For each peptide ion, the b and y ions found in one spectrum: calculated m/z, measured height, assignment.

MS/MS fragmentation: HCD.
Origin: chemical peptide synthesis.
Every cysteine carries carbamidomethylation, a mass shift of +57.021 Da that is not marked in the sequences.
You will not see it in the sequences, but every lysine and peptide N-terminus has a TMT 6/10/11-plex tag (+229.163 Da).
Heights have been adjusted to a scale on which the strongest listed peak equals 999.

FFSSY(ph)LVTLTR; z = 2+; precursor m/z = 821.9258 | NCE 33
175.119 (809)[y1] 276.167 (370)[y2]
377.239 (999)[b1] 389.251 (330)[y3]
490.298 (330)[y4] 524.307 (500)[b2]
589.367 (80)[y5] 611.339 (190)[b3]
698.371 (80)[b4] 702.451 (50)[y6]
941.401 (130)[b5] 945.481 (40)[y7]
1032.513 (80)[y8] 1054.485 (170)[b6]
1119.545 (200)[y9] 1153.553 (150)[b7]
1254.601 (30)[b8] 1266.613 (220)[y10]
1367.685 (10)[b9] 1468.733 (90)[b10]

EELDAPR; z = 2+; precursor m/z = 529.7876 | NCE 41
175.119 (230)[y1] 272.172 (90)[y2]
343.209 (599)[y3] 359.213 (100)[b1]
458.236 (20)[y4] 488.255 (230)[b2]
571.320 (70)[y5] 601.339 (140)[b3]
700.362 (90)[y6] 716.366 (999)[b4]
787.404 (170)[b5]

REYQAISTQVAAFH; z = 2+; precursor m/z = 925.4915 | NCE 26
156.077 (999)[y1] 303.145 (500)[y2]
374.182 (240)[y3] 386.271 (40)[b1]
445.219 (230)[y4] 515.314 (40)[b2]
539.298 (20)[b7++] 544.288 (80)[y5]
589.822 (20)[b8++] 653.851 (200)[b9++]
672.346 (20)[y6] 678.377 (20)[b3]
703.385 (250)[b10++] 738.904 (470)[b11++]
773.394 (20)[y7] 774.423 (789)[b12++]
806.436 (30)[b4] 847.957 (539)[b13++]
860.426 (110)[y8] 877.473 (40)[b5]
973.510 (40)[y9] 990.557 (120)[b6]
1044.547 (20)[y10] 1077.589 (30)[b7]
1178.637 (40)[b8] 1306.695 (50)[b9]
1405.764 (80)[b10] 1476.801 (80)[b11]
1547.838 (140)[b12] 1694.906 (130)[b13]

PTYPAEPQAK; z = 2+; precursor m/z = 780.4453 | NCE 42
327.223 (60)[b1] 376.276 (589)[y1]
428.271 (999)[b2] 447.313 (490)[y2]
575.371 (90)[y3] 591.334 (480)[b3]
672.424 (999)[y4] 688.387 (50)[b4]
759.424 (140)[b5] 801.467 (80)[y5]
872.504 (50)[y6] 888.466 (190)[b6]
969.557 (250)[y7] 1113.578 (20)[b8]
1132.620 (20)[y8]

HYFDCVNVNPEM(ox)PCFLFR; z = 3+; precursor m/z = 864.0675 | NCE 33
175.119 (120)[y1] 322.187 (90)[y2]
339.184 (40)[b3++] 367.229 (220)[b1]
396.698 (290)[b4++] 420.215 (90)[y6++]
435.271 (70)[y3] 476.713 (999)[b5++]
493.733 (60)[y7++] 526.247 (320)[b6++]
530.292 (210)[b2] 582.340 (60)[y4]
583.269 (949)[b7++] 606.781 (410)[y9++]
632.803 (380)[b8++] 663.802 (30)[y10++]
677.361 (150)[b3] 689.824 (40)[b9++]
738.351 (20)[b10++] 742.370 (60)[y5]
792.388 (420)[b4] 839.423 (779)[y6]
952.418 (270)[b5] 986.459 (190)[y7]
1051.487 (270)[b6] 1115.501 (70)[y8]
1165.530 (240)[b7] 1212.554 (350)[y9]
1264.598 (110)[b8] 1326.597 (110)[y10]
1378.641 (130)[b9] 1425.665 (20)[y11]

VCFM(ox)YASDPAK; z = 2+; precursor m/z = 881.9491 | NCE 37
329.239 (240)[b1] 376.276 (290)[y1]
447.313 (50)[y2] 489.269 (190)[b2]
544.366 (999)[y3] 636.338 (110)[b3]
659.393 (50)[y4] 746.425 (50)[y5]
783.373 (20)[b4] 817.462 (30)[y6]
980.525 (20)[y7] 1219.532 (10)[b8]

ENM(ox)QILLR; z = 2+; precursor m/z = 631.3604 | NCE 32
175.119 (999)[y1] 288.203 (80)[y2]
359.213 (310)[b1] 401.287 (90)[y3]
473.256 (130)[b2] 514.371 (60)[y4]
620.291 (70)[b3] 642.430 (110)[y5]
748.350 (260)[b4] 789.465 (30)[y6]
861.434 (320)[b5] 903.508 (110)[y7]
974.518 (290)[b6] 1087.602 (200)[b7]

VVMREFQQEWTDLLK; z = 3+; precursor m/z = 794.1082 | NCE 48
329.239 (769)[b1] 358.228 (130)[b4++]
376.276 (999)[y1] 422.749 (80)[b5++]
428.307 (639)[b2] 489.360 (350)[y2]
496.283 (20)[b6++] 559.348 (290)[b3]
602.444 (260)[y3] 624.342 (100)[b8++]
688.863 (140)[b9++] 715.449 (40)[b4]
717.471 (110)[y4] 781.903 (20)[b10++]
818.518 (80)[y5] 889.940 (90)[b12++]
991.560 (30)[b6] 1004.598 (20)[y6]
1119.618 (50)[b7] 1133.640 (20)[y7]
1247.677 (20)[b8] 1376.719 (20)[b9]

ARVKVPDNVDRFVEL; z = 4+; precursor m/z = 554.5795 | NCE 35
132.102 (90)[y1] 229.158 (30)[b2++]
305.216 (20)[b4+++] 338.239 (50)[b5+++]
370.590 (20)[b6+++] 408.932 (999)[b7+++]
446.947 (90)[b8+++] 457.321 (10)[b4++]
479.970 (50)[b9+++] 506.855 (20)[b5++]
518.312 (160)[b10+++] 570.346 (80)[b11+++]
612.895 (90)[b7++] 619.368 (70)[b12+++]
652.391 (100)[b13+++] 663.382 (80)[y5]
669.917 (40)[b8++] 695.405 (200)[b14+++]
776.964 (40)[b10++] 778.409 (80)[y6]
877.478 (30)[y7] 991.521 (220)[y8]
1203.600 (30)[y10]

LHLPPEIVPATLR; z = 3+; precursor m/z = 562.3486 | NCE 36
175.119 (160)[y1] 240.660 (80)[b2++]
279.174 (110)[y5++] 288.203 (30)[y2]
297.202 (110)[b3++] 343.254 (230)[b1]
345.729 (130)[b4++] 389.251 (30)[y3]
458.776 (280)[b6++] 460.288 (70)[y4]
480.313 (999)[b2] 498.298 (170)[y9++]
515.318 (60)[b7++] 546.824 (480)[y10++]
557.341 (899)[y5] 593.397 (829)[b3]
656.409 (230)[y6] 769.493 (210)[y7]
898.536 (130)[y8] 916.545 (60)[b6]
995.588 (360)[y9] 1029.629 (10)[b7]
1092.641 (30)[y10]